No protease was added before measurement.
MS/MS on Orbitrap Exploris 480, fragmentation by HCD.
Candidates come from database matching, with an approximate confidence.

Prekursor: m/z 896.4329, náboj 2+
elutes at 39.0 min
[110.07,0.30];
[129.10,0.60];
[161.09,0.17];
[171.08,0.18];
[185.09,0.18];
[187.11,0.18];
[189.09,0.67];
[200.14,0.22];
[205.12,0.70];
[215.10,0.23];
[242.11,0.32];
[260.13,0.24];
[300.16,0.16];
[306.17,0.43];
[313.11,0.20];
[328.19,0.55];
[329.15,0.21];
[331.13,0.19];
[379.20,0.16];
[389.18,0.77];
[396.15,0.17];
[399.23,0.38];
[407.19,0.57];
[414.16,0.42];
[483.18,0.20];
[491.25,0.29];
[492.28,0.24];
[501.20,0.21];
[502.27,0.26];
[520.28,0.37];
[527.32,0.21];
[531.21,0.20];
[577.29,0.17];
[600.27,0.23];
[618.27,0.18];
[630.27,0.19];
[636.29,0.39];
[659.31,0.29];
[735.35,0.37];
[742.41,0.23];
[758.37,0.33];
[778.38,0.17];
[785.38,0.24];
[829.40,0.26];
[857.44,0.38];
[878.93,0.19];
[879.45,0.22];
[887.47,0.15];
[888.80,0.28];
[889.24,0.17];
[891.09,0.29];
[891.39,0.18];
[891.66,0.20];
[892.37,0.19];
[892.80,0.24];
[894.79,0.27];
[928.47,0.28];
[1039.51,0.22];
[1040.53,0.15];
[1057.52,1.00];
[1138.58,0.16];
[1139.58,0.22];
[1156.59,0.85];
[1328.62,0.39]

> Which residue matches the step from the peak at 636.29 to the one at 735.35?
Taking the difference yields 99.06, in agreement with valine (V), residue mass 99.07.

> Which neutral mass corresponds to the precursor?
Subtract 1.00728 from the m/z and multiply the result by 2: 1790.851 Da.

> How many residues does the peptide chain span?
It has 18 residues.

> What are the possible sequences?
VDIAKSQDAEVGDGTTSV (prob. 99%)

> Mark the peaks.
187.11,a2+
205.12,y2+
215.10,b2+
242.11,int(GTT-H2O)
260.13,int(GTT)
300.16,int(DIA)
306.17,y3+
313.11,int(SQD-H2O)
328.19,b3+
329.15,int(VGDG)
331.13,int(SQD)
399.23,b4+
527.32,b5+
618.27,y7-H2O+
636.29,y7+
735.35,y8+
742.41,b7+
785.38,b16-H2O++
857.44,b8+
928.47,b9+
1039.51,b10-H2O+
1057.52,b10+
1138.58,b11-H2O+
1139.58,b11-H2O+ 13C
1156.59,b11+
1328.62,b13+

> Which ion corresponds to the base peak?
The identity of the m/z 1057.52 peak is b10+: the first 10 residues (VDIAKSQDAE), charge 1+.

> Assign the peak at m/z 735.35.
Peak m/z 735.35 -> y8+: the last 8 residues (VGDGTTSV), charge 1+.

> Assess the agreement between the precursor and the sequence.
The calculated m/z comes out at 896.4340, for an error of -1.2 ppm.

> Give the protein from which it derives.
T-complex protein 1 subunit eta (CCT7, Q99832, Homo sapiens), residues 80 to 97.